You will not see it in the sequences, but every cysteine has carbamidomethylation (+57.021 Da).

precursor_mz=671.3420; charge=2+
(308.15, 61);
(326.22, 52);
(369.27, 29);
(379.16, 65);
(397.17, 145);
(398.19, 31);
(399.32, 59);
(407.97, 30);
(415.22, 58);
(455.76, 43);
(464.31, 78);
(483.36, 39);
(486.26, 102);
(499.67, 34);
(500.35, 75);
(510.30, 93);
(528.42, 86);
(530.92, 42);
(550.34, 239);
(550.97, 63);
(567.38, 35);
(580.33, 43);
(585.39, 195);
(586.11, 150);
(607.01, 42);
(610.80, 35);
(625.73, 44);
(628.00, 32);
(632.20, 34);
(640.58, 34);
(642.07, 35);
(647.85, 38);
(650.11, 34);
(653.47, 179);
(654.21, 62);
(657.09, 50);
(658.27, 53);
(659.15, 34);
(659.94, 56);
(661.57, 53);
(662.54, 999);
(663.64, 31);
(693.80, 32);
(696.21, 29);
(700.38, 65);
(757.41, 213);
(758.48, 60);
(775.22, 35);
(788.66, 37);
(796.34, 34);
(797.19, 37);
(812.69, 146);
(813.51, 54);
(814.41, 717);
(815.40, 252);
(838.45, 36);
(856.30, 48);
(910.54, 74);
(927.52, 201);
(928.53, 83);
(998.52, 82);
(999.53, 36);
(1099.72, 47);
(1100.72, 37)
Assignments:
399.32 → y3
486.26 → y4
700.38 → y6
814.41 → y8
927.52 → y9
464.31 → y9++
998.52 → y10
550.34 → y11++
415.22 → b4
528.42 → b5
796.34 → y8-H2O
910.54 → y9-NH3
326.22 → b3-H2O
397.17 → b4-H2O
510.30 → b5-H2O
838.45 → b9-H2O
500.35 → a5
585.39 → y5 or b6
757.41 → y7 or b8
662.54 → precursor-H2O++
398.19 → b4-H2O isotope
815.40 → y8 isotope
928.53 → y9 isotope
999.53 → y10 isotope
Proposed sequence: ELTALGGDVSHSR (very high)
Modifications: none
Error: +0.7 ppm
Share of listed intensity explained: 66%
Bonds covered: 7 of 12
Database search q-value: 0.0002
Organism: Chlamydomonas reinhardtii

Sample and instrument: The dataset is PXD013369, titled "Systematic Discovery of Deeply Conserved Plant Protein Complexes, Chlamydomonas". The sample material stems from Chlamydomonas reinhardtii. Experimental condition: run type: fraction series; strain: UTEX 2337 (cell wall-less); material: whole cells; extract: nuclear extract (CelLytic PN kit); method: size exclusion fractionation (BioSep-SEC-s4000), Orbitrap Fusion; fraction: 27. The proteins underwent trypsin digestion. Fragment m/z values are accurate only to about 0.5.